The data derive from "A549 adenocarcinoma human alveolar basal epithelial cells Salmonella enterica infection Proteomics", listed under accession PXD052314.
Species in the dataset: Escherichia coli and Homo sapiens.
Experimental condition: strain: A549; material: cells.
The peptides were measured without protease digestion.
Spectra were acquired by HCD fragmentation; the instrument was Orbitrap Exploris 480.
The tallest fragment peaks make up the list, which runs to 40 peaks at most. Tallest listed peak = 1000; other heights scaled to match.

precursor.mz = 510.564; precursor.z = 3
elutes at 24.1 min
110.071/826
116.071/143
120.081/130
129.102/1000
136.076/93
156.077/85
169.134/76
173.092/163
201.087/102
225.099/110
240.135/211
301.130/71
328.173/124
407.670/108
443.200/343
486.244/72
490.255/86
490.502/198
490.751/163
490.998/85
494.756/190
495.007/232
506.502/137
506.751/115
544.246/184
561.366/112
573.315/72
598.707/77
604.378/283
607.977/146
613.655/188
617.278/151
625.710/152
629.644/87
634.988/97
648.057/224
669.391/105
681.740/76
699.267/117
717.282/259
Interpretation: AEYHSEPVEDEKP
Match probability: 90%
Mods: none
Elemental formula: C66H96N16O26
Monoisotopic mass: 1528.6682 Da
Matched intensity: 26%
Backbone bonds with an ion: 5 of 12
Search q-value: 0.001
Protein match: Probable ATP-dependent RNA helicase DDX6 (DDX6, P26196)
Species: Homo sapiens
Observed mass: 1528.670 Da
Fragment ions:
116.071: y(1)
617.278: y(5)
201.087: b(2)
717.282: b(6)
407.670: b(7)++
173.092: a(2)
110.071: imm(H)
136.076: imm(Y)